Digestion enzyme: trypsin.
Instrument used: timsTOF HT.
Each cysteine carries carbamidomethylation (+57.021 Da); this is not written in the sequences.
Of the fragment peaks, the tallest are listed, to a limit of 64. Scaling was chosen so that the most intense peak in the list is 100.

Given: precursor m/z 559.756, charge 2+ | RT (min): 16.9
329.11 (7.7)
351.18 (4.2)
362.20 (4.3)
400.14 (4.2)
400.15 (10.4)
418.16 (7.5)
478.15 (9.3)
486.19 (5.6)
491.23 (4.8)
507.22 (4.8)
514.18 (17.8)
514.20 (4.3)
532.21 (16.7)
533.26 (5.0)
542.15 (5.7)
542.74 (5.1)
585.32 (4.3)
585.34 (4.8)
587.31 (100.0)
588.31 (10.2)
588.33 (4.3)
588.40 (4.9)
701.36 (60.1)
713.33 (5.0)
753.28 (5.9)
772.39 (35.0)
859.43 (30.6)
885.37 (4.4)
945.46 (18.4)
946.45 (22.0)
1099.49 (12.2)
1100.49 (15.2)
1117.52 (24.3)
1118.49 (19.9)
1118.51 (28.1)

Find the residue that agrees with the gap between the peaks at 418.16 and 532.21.
For a gap of 114.05, the match is asparagine (N), with residue mass 114.04.

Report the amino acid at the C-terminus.
Lysine, K.

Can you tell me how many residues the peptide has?
12 residues.

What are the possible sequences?
* DGSSANPQGASK (confident, 99%)

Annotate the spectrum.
[(329.11, "b(4)-18"), (351.18, "y(7)^2"), (362.20, "y(4)"), (400.14, "b(5)-18"), (418.16, "b(5)"), (514.20, "b(6)-18"), (532.21, "b(6)"), (587.31, "y(6)"), (701.36, "y(7)"), (772.39, "y(8)"), (859.43, "y(9)"), (885.37, "b(10)"), (946.45, "y(10)"), (1118.51, "prec")]

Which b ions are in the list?
b5, b6 and b10.